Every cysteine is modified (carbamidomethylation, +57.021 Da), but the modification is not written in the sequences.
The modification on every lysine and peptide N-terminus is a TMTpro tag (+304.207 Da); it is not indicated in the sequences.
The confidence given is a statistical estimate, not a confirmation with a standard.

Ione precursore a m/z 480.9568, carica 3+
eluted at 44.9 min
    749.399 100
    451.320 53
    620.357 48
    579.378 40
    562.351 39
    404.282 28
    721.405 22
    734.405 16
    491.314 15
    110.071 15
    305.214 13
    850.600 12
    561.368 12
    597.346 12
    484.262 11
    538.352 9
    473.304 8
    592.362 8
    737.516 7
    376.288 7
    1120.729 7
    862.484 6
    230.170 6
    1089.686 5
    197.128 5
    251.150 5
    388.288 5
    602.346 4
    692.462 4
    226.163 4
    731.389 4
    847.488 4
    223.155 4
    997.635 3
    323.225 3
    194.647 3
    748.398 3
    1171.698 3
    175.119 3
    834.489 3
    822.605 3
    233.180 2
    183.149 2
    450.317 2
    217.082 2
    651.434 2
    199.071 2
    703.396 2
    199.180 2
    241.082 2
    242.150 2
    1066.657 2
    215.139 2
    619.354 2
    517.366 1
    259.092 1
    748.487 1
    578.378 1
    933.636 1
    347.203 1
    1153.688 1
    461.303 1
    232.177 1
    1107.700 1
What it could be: {"VSEEIQK": "99%"}
PTMs: only the fixed ones; Formula: C51[13C]14H111N11[15N]4O20; Error: +0.3 ppm; Intensity explained: 71%; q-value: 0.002; Protein match: Vacuolar protein sorting 13 homolog C (Vps13c, A0A8I5ZMR7); Protein positions: 398-404; Observed mass: 1439.849 Da
Fragment ions:
m/z 199.07: SE-H2O internal
m/z 217.08: SE internal
m/z 226.16: y1^2
m/z 241.08: EE-H2O internal
m/z 242.15: IQ internal
m/z 259.09: EE internal
m/z 305.21: cleaved tag
m/z 376.29: a1
m/z 404.28: b1
m/z 451.32: y1
m/z 473.30: b2-H2O
m/z 491.31: b2
m/z 561.37: y2-H2O
m/z 562.35: y2-NH3
m/z 579.38: y2
m/z 592.36: a3
m/z 602.35: b3-H2O
m/z 620.36: b3
m/z 692.46: y3
m/z 721.41: a4
m/z 731.39: b4-H2O
m/z 749.40: b4
m/z 834.49: a5
m/z 862.48: b5

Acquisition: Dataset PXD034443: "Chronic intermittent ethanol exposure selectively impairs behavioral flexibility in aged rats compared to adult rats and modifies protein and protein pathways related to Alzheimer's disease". Organism(s): Rattus norvegicus. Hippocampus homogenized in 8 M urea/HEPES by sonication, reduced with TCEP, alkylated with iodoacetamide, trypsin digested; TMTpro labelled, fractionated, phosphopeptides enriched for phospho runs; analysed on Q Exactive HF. Experimental condition: material: hippocampus; time: young adult (8 weeks old at start); tmt mix: ethanol gavage and water gavage rats; fraction: 21. Proteolysis was carried out with trypsin. Source instrument: Q Exactive HF.